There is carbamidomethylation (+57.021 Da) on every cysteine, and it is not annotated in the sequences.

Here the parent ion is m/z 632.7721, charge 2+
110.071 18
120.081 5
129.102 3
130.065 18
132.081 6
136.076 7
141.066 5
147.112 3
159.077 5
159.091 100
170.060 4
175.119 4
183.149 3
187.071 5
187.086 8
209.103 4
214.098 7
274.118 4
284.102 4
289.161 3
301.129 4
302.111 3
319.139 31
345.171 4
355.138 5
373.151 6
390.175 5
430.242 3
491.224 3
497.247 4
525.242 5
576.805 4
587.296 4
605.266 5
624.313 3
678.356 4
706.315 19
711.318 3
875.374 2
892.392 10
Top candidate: ADWWTNTAHY
Confidence: 99%
Calculated monoisotopic mass: 1263.5309 Da
Precursor error: -1.0 ppm
Protein's organism: Homo sapiens
Neutral mass: 1263.530 Da
Annotated peaks:
110.071 18 Imm-H
120.081 5 ?
129.102 3 ?
130.065 18 ?
132.081 6 ?
136.076 7 Imm-Y
141.066 5 ?
147.112 3 ?
159.077 5 a2
159.091 100 Imm-W
170.060 4 ?
175.119 4 ?
183.149 3 ?
187.071 5 b2
187.086 8 ?
209.103 4 internal-AH
214.098 7 ?
274.118 4 internal-DW-CO
284.102 4 ?
289.161 3 ?
301.129 4 y2-H2O
302.111 3 internal-DW
319.139 31 y2
345.171 4 ?
355.138 5 b3-H2O
373.151 6 b3
390.175 5 y3
430.242 3 ?
491.224 3 y4
497.247 4 ?
525.242 5 ?
576.805 4 ?
587.296 4 ?
605.266 5 y5
624.313 3 ?
678.356 4 ?
706.315 19 y6
711.318 3 ?
875.374 2 b7
892.392 10 y7

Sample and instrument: Species: Homo sapiens. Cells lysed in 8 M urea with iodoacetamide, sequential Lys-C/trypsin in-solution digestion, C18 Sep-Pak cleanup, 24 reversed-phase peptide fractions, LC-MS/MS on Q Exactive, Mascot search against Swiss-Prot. Recorded for this sample: run type: fraction series; strain: HCCLM3; material: cells; health: hepatocellular carcinoma; method: Q Exactive, data-dependent LC-MS/MS. Fragmented using HCD.